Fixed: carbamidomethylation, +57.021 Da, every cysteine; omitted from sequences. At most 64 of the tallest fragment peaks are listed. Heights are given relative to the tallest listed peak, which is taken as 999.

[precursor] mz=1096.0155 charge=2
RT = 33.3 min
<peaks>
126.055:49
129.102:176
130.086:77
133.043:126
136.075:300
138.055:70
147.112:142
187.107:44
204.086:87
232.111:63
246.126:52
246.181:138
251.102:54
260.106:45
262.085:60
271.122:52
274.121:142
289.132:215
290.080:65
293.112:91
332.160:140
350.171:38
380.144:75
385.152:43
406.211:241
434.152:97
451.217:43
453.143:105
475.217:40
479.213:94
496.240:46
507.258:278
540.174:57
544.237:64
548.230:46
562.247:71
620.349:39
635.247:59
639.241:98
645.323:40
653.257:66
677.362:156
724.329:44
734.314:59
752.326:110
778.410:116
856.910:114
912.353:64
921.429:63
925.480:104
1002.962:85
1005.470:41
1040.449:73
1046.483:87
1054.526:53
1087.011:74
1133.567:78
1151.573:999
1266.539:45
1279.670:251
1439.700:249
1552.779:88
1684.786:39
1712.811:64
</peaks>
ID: VSYECLCKPEFTGLTCVK (99%)
Mods: only the fixed ones; Formula: C95H151N23O30S3; Theoretical neutral mass: 2190.0159 Da; Mass error: +0.2 ppm; Intensity explained: 90%; Source protein: Protein delta homolog 1 (DLK1, P80370); Location: 229-246; Organism: Homo sapiens
What each peak is: 147.112: y1; 246.181: y2; 406.211: y3; 507.258: y4; 677.362: y6; 778.410: y7; 925.480: y8; 1054.526: y9; 1151.573: y10; 1279.670: y11; 1439.700: y12; 1552.779: y13; 1712.811: y14; 856.910: y14++; 921.429: y15++; 1002.962: y16++; 1046.483: y17++; 187.107: b2; 350.171: b3; 479.213: b4; 639.241: b5; 752.326: b6; 912.353: b7; 1040.449: b8; 1266.539: b10; 129.102: y1-H2O; 130.086: y1-NH3; 1133.567: y10-H2O; 332.160: b3-H2O; 734.314: b6-H2O; 451.217: a4; 724.329: a6; 1087.011: parent-H2O++; 232.111: int(CV-CO); 246.126: int(CL-CO); 251.102: int(SY); 260.106: int(CV); 262.085: int(TC); 274.121: int(CL); 289.132: int(CK); 290.080: int(EC); 293.112: int(YE); 380.144: int(SYE); 434.152: int(CLC); 453.143: int(YEC); 475.217: int(PEFT); 540.174: int(SYEC); 562.247: int(CLCK); 645.323: int(PEFTGL); 133.043: C(cam) immonium; 136.075: Y immonium

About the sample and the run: The sample was prepared from Homo sapiens. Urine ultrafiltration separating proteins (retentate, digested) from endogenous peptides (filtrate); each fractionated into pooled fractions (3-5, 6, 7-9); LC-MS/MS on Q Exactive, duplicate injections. Fragmentation method: HCD.